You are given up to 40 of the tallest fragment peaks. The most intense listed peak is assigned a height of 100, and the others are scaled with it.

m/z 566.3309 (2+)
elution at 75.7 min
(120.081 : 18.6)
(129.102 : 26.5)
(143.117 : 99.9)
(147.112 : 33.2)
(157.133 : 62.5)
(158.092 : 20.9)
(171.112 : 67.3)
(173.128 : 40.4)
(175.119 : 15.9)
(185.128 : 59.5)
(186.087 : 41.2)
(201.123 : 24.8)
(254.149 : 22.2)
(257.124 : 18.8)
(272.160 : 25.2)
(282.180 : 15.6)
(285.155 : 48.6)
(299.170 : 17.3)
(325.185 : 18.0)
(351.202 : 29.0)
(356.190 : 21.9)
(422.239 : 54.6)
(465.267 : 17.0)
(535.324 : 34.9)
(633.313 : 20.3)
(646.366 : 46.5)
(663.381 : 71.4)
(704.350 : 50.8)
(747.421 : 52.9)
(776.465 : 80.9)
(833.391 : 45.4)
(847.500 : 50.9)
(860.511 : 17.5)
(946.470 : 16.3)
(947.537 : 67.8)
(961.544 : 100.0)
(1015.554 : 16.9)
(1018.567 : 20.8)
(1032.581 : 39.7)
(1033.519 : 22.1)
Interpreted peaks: 147.112 = y1+ +K; 351.202 = y3+ +GF; 422.239 = y4+ +A; 535.324 = y5+ +I; 663.381 = y6+ +Q; 776.465 = y7+ +L; 847.500 = y8+ +A; 961.544 = y9+ +N; 1032.581 = y10+ +A; 171.112 = b2+ +VA; 285.155 = b3+ +N; 356.190 = b4+ +A; 129.102 = y1-H2O+; 1015.554 = y10-NH3+; 143.117 = a2+; 157.133 = int(AL-CO); 158.092 = int(AN-CO); 185.128 = int(AL); 186.087 = int(AN); 257.124 = int(ANA); 299.170 = int(NAL); 120.081 = imm F
Sequence: VANALQIAGFK
Match confidence: 0.99
Elemental formula: C52H86N14O14; Calculated monoisotopic mass: 1130.6448 Da; Bonds covered: 9 of 10; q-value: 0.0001; From protein: AMP-dependent synthetase/ligase domain-containing protein (AXG93_333s1060, A0A176VUG2); Location: 224-234; Order taken from the database: G9-F10
Likely also present: VSLEAC[Carbamidomethyl]VQAR/2 at m/z 566.79, with 175.119 = y1+; 633.313 = y5+; 704.350 = y6+; 833.391 = y7+; 946.470 = y8+

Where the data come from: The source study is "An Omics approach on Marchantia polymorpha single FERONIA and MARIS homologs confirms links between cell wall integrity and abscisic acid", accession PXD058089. The biological material was derived from Marchantia polymorpha. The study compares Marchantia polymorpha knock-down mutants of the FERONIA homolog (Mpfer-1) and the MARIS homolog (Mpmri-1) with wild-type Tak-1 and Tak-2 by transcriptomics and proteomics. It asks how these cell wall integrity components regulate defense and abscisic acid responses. Recorded for this sample: run type: fraction series; material: thallus with rhizoids; pooled conditions: Tak-1, Tak-2, Mpfer-1, Mpmri-1; extract: strong cation exchange fractionation; fraction: SCX fraction 6. Protein digestion was performed with trypsin. The peptide ions were fragmented by HCD; the mass spectrometer was Q Exactive Plus.